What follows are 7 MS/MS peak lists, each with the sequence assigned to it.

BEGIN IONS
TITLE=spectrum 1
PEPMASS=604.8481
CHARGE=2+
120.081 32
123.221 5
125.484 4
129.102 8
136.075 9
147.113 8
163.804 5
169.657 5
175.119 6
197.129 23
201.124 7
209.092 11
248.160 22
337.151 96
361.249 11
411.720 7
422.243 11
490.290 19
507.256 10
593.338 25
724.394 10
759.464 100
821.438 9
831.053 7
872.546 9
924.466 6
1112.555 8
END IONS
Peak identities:
- 129.102: y1-H2O
- 147.113: y1
- 209.092: b2
- 248.160: y2
- 337.151: b3
- 361.249: y3
- 490.290: y4
- 507.256: b5
- 759.464: y7
- 872.546: y8
Best candidate: (pyro)-QPQIGVIELTK
Probability correct: 0.99

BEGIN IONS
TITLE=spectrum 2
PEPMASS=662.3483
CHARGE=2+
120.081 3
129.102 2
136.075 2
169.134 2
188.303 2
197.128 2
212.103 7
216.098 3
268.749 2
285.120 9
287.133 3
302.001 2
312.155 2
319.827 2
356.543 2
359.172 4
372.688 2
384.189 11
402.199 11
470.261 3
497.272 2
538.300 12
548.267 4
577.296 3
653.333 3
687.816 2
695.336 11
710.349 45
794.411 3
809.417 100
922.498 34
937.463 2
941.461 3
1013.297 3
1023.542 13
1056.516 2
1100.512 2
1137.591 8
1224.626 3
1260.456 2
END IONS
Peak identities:
- 136.075: imm Y
- 216.098: internal NT
- 384.189: b4-H2O
- 402.199: b4
- 497.272: b5-H2O
- 538.300: y4
- 653.333: y5
- 710.349: y6
- 809.417: y7
- 922.498: y8
- 1023.542: y9
- 1137.591: y10
- 1224.626: y11
Best candidate: VSNTIVGDLSYR
Probability correct: 0.99

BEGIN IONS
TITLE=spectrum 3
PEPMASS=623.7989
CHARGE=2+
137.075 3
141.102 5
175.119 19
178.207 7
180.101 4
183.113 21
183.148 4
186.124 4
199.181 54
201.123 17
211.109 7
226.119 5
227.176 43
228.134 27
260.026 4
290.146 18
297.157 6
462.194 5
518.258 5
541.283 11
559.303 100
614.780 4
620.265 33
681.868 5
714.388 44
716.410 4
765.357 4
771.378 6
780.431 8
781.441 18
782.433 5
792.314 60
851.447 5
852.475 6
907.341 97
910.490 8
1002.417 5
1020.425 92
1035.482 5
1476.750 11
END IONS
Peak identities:
- 175.119: y1
- 199.181: a2
- 227.176: b2
- 290.146: y2
- 462.194: y4
- 620.265: y6
- 792.314: y8
- 907.341: y9
- 1002.417: y10-H2O
- 1020.425: y10
Best candidate: LLIDGDGTGDDR
Probability correct: 0.99

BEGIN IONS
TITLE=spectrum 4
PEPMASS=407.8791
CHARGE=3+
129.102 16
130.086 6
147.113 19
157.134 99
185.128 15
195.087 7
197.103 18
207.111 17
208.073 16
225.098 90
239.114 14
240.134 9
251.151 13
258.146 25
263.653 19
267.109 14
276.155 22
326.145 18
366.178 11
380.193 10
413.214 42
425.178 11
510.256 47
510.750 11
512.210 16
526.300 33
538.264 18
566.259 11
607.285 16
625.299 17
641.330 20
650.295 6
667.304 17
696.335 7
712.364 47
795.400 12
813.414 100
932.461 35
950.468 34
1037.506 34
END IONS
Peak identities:
- 129.102: y1-H2O
- 130.086: y1-NH3
- 147.113: y1
- 157.134: a2
- 185.128: b2
- 197.103: internal SH-CO
- 207.111: y3^2
- 225.098: internal SH
- 239.114: internal HT
- 251.151: internal LH
- 258.146: y2-H2O
- 263.653: y4^2
- 267.109: internal HE
- 276.155: y2
- 326.145: internal SHT
- 366.178: internal DLH
- 380.193: internal LHE
- 413.214: y3
- 425.178: internal HTAD
- 510.256: y9-H2O^2
- 510.750: y9-NH3^2
- 526.300: y4
- 538.264: b10^2
- 641.330: y5
- 696.335: b7
- 712.364: y6
- 795.400: y7-H2O
- 813.414: y7
- 932.461: y8-H2O
- 950.468: y8
- 1037.506: y9
Best candidate: ALSHTADLHEK
Probability correct: 0.99

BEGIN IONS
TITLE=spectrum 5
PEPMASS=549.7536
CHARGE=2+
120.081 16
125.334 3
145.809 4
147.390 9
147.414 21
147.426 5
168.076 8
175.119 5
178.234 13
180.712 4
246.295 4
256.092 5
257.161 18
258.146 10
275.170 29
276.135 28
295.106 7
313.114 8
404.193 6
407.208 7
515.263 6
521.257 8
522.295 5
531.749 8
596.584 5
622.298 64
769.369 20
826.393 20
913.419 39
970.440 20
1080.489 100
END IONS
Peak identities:
- 120.081: imm F
- 168.076: b2-H2O
- 175.119: y1
- 256.092: b3-NH3
- 313.114: b4-NH3
- 407.208: y3
- 521.257: y4
- 622.298: y5
- 769.369: y6
- 826.393: y7
- 913.419: y8
- 970.440: y9
Best candidate: QGSGFTNTMR
Probability correct: 0.99

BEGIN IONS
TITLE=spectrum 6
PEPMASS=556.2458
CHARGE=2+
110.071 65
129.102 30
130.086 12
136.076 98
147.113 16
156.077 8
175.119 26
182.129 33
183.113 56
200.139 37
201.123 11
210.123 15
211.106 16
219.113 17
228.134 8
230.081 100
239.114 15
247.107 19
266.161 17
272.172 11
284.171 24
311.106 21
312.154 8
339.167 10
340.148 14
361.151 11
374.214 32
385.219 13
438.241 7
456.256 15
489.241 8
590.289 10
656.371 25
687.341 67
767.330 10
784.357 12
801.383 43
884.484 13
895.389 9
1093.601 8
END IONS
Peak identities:
- 136.076: imm Y
- 175.119: y1
- 247.107: b2-CH4SO
- 311.106: b2
- 361.151: b3-CH4SO
- 374.214: y3
- 489.241: y4
- 590.289: y5
- 687.341: y6
- 784.357: y7-NH3
- 801.383: y7
Best candidate: YM(ox)NPTDQAR
Probability correct: 0.99

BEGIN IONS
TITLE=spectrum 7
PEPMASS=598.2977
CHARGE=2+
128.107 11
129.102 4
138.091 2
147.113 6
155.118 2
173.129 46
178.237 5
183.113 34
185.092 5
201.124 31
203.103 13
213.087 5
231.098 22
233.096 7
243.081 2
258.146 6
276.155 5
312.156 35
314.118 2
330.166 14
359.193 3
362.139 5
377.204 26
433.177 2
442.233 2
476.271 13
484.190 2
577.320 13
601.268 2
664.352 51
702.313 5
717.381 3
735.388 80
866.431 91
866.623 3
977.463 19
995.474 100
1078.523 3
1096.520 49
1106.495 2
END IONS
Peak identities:
- 129.102: y1-H2O
- 147.113: y1
- 173.129: a2
- 183.113: b2-H2O
- 201.124: b2
- 203.103: internal TE-CO
- 213.087: internal TE-H2O
- 231.098: internal TE
- 258.146: y2-H2O
- 276.155: y2
- 312.156: b3-H2O
- 330.166: b3
- 359.193: y3-H2O
- 362.139: internal TEM
- 377.204: y3
- 433.177: internal TEMA
- 476.271: y4
- 577.320: y5
- 601.268: b6-H2O
- 664.352: y6
- 702.313: b7-H2O
- 717.381: y7-H2O
- 735.388: y7
- 866.431: y8
- 977.463: y9-H2O
- 995.474: y9
- 1096.520: y10
Best candidate: VTEMASTVTEK
Probability correct: 0.99

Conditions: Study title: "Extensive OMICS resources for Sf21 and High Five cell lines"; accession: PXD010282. The study's record names Spodoptera frugiperda and Trichoplusia ni. Protease used: trypsin. Charge deconvolution was applied to those fragments whose charge was readable.